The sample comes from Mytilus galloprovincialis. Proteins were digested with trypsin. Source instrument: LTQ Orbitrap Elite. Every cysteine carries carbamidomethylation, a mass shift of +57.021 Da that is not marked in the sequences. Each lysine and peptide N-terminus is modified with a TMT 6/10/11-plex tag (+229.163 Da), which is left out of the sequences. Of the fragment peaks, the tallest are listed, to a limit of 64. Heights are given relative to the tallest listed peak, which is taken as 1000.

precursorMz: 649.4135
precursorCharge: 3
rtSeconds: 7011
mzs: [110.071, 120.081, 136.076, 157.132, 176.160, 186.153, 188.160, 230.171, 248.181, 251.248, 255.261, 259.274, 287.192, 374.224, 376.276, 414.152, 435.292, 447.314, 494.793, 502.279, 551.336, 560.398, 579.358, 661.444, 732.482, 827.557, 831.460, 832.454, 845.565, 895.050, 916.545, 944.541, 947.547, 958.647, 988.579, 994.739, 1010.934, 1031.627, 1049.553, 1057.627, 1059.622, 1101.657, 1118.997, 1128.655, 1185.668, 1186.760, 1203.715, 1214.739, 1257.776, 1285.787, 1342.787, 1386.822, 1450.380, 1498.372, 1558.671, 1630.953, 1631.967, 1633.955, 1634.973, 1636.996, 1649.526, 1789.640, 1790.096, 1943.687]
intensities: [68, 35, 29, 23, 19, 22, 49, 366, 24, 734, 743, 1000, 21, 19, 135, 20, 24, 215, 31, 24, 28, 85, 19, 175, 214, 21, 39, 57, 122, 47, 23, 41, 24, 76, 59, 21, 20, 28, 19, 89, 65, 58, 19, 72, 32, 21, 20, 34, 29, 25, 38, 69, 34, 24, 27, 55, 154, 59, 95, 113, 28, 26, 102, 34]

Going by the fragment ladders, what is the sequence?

The precursor ion at m/z 649.4135 carries charge 3+, so its neutral mass is 1945.219 Da.

From the C-terminus, the y series, with water plus one proton (19.018) as its origin:
y1 376.276: +357.258 = K(+229.16)
y2 447.314: +71.038 = A
y3 560.398: +113.084 = L/I
y4 661.444: +101.046 = T
y5 732.482: +71.038 = A
y6 845.565: +113.083 = L/I
y7 958.647: +113.082 = L/I
Last y ion to whole peptide (MH+): 987.58 = a gap, left open

From the N-terminus, the b series, with one proton (1.007) as its origin:
b1 287.192: +286.185 = G with the terminal +229.16
b2 374.224: +87.032 = S
b3 502.279: +128.055 = Q
b5 988.579: +486.300 = perhaps E + K(+229.16) (order unknown)
b6 1101.657: +113.078 = L/I
b7 1214.739: +113.082 = L/I
b8 1285.787: +71.048 = A
b9 1386.822: +101.035 = T
Gap between the last b ion and the whole peptide (MH+, less water): 541.39 = a gap, left open

So far the sequence reads GSQ<gap 486.300>LLATLAK, with masses in place of the unread parts. Each L may be isoleucine.

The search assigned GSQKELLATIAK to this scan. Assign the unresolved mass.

486.300: K[TMT6plex]E, 486.300 by calculation
The whole peptide comes to 1945.218 Da, against 1945.219 measured.

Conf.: 99%
Annotated peaks: y1 +K (376.276), y2 +A (447.314), y3 +I (560.398), y4 +T (661.444), y5 +A (732.482), y6 +L (845.565), y7 +L (958.647), b1 +G (287.192), b2 +S (374.224), b3 +Q (502.279), b5 +KE (988.579), b5++ (494.793), b6 +L (1101.657), b6++ (551.336), b7 +L (1214.739), b8 +A (1285.787), b9 +T (1386.822), y6-H2O (827.557), a7 (1186.760), whole tag (230.171)